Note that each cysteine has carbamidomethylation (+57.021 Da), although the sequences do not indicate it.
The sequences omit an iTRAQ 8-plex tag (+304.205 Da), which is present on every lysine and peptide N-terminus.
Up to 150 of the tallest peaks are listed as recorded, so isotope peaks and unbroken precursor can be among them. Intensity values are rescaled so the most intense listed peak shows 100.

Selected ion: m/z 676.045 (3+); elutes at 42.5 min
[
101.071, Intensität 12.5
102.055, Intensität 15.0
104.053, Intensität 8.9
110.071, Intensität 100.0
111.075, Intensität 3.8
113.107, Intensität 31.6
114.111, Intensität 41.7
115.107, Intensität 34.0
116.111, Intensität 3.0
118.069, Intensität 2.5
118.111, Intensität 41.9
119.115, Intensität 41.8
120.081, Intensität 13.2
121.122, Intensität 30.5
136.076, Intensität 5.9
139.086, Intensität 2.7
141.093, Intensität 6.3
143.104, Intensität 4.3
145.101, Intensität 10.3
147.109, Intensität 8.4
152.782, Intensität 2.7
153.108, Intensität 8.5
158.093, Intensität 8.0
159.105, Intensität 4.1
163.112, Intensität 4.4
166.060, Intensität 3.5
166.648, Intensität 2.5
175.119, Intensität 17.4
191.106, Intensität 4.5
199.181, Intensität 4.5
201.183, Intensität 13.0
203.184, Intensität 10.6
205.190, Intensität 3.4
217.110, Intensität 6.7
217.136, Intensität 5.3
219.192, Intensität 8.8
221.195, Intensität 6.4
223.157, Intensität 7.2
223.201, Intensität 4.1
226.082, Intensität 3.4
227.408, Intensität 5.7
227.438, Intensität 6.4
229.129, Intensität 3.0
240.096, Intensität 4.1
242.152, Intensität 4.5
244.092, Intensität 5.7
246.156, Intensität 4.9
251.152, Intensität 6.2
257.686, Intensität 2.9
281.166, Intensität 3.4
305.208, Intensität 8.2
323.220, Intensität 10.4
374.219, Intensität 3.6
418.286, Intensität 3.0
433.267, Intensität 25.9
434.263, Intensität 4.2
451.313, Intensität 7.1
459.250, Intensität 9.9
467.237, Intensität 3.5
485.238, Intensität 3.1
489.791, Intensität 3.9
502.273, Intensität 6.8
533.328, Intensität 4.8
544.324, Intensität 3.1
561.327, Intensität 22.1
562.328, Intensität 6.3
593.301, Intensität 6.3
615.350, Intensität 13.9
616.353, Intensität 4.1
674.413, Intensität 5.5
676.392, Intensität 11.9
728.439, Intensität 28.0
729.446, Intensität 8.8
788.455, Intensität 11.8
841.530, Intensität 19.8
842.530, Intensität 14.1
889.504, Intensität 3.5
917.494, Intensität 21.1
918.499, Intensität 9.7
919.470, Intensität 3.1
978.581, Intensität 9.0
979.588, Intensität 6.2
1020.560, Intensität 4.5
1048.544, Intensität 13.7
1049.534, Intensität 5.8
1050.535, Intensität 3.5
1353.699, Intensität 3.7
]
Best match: QQINEMHLLIQQAR
ID confidence: 99%
PTMs: only the fixed ones; Elemental formula: C80[13C]7H148N27[15N]O25S; Monoisotopic mass: 2025.1096 Da; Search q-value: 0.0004; Source protein: Exosome complex component 10 (EXOSC10, A0A8C2RY39); Residues: 564-577; Taxon: Capra hircus; Stretches of unproven order: none
Matched peaks:
immonium Q: 101.071
immonium E: 102.055
immonium M: 104.053
immonium H: 110.071
immonium H iso1: 111.075
reporter ion: 113.107
reporter ion: 114.111
reporter ion: 115.107
reporter ion: 116.111
reporter ion: 118.111
reporter ion: 119.115
reporter ion: 121.122
y1-NH3: 158.093
y1: 175.119
HL-CO internal: 223.157
NE-H2O internal: 226.082
y2-NH3: 229.129
QI internal: 242.152
NE internal: 244.092
y2: 246.156
HL internal: 251.152
y3: 374.219
b1: 433.267
y4-NH3: 485.238
y8++: 489.791
y4: 502.273
a2: 533.328
b2: 561.327
b2 iso1: 562.328
b7++: 593.301
y5: 615.350
y5 iso1: 616.353
b3: 674.413
y6: 728.439
y6 iso1: 729.446
b4: 788.455
y7: 841.530
y7 iso1: 842.530
a5: 889.504
b5: 917.494
b5 iso1: 918.499
y8: 978.581
y8 iso1: 979.588
b6: 1048.544

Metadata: This one is from Capra hircus. Sample conditions: strain: Anhui white goat; material: ovary; itraq mix: prepubertal and pubertal ovaries. Protease: trypsin. Acquisition instrument: Q Exactive HF.